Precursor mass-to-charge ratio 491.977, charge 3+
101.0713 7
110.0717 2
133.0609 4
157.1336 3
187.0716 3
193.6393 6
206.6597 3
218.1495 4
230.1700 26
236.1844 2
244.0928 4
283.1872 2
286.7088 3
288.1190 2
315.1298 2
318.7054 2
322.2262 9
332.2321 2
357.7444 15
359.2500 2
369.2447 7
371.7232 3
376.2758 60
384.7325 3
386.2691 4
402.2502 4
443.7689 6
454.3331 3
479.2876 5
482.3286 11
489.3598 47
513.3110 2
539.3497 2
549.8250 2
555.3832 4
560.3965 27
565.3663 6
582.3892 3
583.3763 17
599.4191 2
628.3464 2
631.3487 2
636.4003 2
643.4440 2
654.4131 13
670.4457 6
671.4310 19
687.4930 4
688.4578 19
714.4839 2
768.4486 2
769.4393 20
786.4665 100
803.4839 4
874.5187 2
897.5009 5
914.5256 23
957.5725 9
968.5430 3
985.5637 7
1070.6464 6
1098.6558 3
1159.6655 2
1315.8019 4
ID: (tmt)-RITADQALK(tmt)
How sure: 99%
Formula: C59[13C]8H118N16[15N]2O18; Calculated mass: 1472.9081 Da; Matched intensity: 77%; Bonds covered: 7 of 8; Protein's organism: Homo sapiens; Precursor neutral mass: 1472.909 Da; Stretches of unproven order: I2-T3
Ion assignments:
101.0713 7 Q immonium
110.0717 2 unassigned
133.0609 4 unassigned
157.1336 3 unassigned
187.0716 3 internal AD
193.6393 6 b(1)^2+
206.6597 3 unassigned
218.1495 4 unassigned
230.1700 26 tag ion
236.1844 2 unassigned
244.0928 4 internal DQ
283.1872 2 unassigned
286.7088 3 unassigned
288.1190 2 internal TAD
315.1298 2 internal ADQ
318.7054 2 unassigned
322.2262 9 unassigned
332.2321 2 unassigned
357.7444 15 unassigned
359.2500 2 y(1)-NH3
369.2447 7 unassigned
371.7232 3 unassigned
376.2758 60 y(1)
384.7325 3 b(5)-H2O^2+
386.2691 4 b(1)
402.2502 4 unassigned
443.7689 6 unassigned
454.3331 3 unassigned
479.2876 5 unassigned
482.3286 11 b(2)-NH3
489.3598 47 y(2)
513.3110 2 unassigned
539.3497 2 unassigned
549.8250 2 b(8)^2+
555.3832 4 unassigned
560.3965 27 y(3)
565.3663 6 unassigned
582.3892 3 b(3)-H2O
583.3763 17 b(3)-NH3
599.4191 2 unassigned
628.3464 2 unassigned
631.3487 2 unassigned
636.4003 2 unassigned
643.4440 2 unassigned
654.4131 13 b(4)-NH3
670.4457 6 y(4)-H2O
671.4310 19 unassigned
687.4930 4 unassigned
688.4578 19 y(4)
714.4839 2 unassigned
768.4486 2 unassigned
769.4393 20 b(5)-NH3
786.4665 100 b(5)
803.4839 4 y(5)
874.5187 2 y(6)
897.5009 5 b(6)-NH3
914.5256 23 b(6)
957.5725 9 a(7)
968.5430 3 b(7)-NH3
985.5637 7 b(7)
1070.6464 6 y(8)-H2O
1098.6558 3 b(8)
1159.6655 2 unassigned
1315.8019 4 unassigned

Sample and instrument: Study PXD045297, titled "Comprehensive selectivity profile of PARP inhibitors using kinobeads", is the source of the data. The sample derives from Homo sapiens. Recorded for this sample: material: lysate mix of HEK293, K-562, HepG2 cells and placenta; method: kinobeads pull-down, TMT labelled. The digesting enzyme was trypsin.